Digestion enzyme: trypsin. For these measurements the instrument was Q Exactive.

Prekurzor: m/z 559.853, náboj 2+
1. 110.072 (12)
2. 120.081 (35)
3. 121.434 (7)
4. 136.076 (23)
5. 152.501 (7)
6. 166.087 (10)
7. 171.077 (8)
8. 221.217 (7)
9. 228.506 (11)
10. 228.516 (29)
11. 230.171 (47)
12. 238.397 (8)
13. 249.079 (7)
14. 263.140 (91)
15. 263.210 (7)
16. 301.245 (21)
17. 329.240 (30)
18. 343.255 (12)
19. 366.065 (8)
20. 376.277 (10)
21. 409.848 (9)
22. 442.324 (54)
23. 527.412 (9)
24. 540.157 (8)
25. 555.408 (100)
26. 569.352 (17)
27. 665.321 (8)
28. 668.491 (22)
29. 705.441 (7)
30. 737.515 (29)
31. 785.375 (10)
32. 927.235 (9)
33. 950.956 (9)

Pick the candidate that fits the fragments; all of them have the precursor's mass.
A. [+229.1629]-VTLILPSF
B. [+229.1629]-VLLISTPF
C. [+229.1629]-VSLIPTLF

Answer: B ([+229.1629]-VLLISTPF). The number of matched b and y ions is 2 for A, 6 for B and 2 for C.

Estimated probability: 99%
Fragment assignments:
  555.408 b3
  263.140 y2
  442.324 b2
  230.171 tag ion
  120.081 imm F
  329.240 b1
  737.515 b5-H2O
  668.491 b4
  301.245 a1
  166.087 y1
  527.412 a3